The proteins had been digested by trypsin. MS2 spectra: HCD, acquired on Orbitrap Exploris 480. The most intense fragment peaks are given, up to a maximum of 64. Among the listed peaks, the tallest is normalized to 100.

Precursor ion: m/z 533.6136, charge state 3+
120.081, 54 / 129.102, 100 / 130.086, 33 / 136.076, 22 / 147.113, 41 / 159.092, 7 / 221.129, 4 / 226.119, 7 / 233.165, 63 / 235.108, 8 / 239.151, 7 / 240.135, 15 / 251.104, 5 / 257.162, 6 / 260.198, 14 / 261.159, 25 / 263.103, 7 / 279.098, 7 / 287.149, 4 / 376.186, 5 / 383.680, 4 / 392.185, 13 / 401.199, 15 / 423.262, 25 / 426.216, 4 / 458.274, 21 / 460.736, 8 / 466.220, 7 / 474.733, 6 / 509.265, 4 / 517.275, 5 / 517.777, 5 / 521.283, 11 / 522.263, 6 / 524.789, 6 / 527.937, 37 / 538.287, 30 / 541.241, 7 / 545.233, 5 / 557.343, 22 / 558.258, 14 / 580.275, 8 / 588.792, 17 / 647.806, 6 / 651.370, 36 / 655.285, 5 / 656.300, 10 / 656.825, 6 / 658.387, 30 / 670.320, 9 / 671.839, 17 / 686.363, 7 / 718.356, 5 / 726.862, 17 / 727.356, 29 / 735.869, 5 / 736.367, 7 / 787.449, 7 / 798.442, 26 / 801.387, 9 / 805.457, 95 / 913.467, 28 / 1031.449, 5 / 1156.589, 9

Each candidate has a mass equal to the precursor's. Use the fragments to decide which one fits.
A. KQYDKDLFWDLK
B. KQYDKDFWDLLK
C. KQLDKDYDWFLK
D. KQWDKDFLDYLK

Candidate D. The number of matched b and y ions is 7 for A, 7 for B, 7 for C and 19 for D.

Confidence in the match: firm
Fragment matches: b2-H2O²⁺ at 120.081, y1-H2O at 129.102, y1-NH3 at 130.086, Y immonium at 136.076, y1 at 147.113, W immonium at 159.092, internal DF-CO at 235.108, b2-H2O at 239.151, b2-NH3 at 240.135, internal DY-CO at 251.104, b2 at 257.162, y2 at 260.198, internal DF at 263.103, internal DY at 279.098, internal DFL at 376.186, internal LDY at 392.185, b6²⁺ at 401.199, y3 at 423.262, b3-NH3 at 426.216, b7-NH3²⁺ at 466.220, b7²⁺ at 474.733, y8²⁺ at 521.283, precursor-NH3³⁺ at 527.937, y4 at 538.287, b4-NH3 at 541.241, internal WDKD at 545.233, b9-NH3²⁺ at 580.275, b9²⁺ at 588.792, y5 at 651.370, b10²⁺ at 670.320, y10²⁺ at 671.839, b5 at 686.363, b11-NH3²⁺ at 718.356, b11²⁺ at 726.862, y11-NH3²⁺ at 727.356, y11²⁺ at 735.869, y11²⁺ M+1 at 736.367, y6 at 798.442, b6 at 801.387, y7 at 913.467, y9 at 1156.589
Probable co-eluting peptide: FIFTVSPVR (2+, m/z 533.31): b2 at 261.159, y4 at 458.274, y5 at 557.343, y6 at 658.387, y7 at 805.457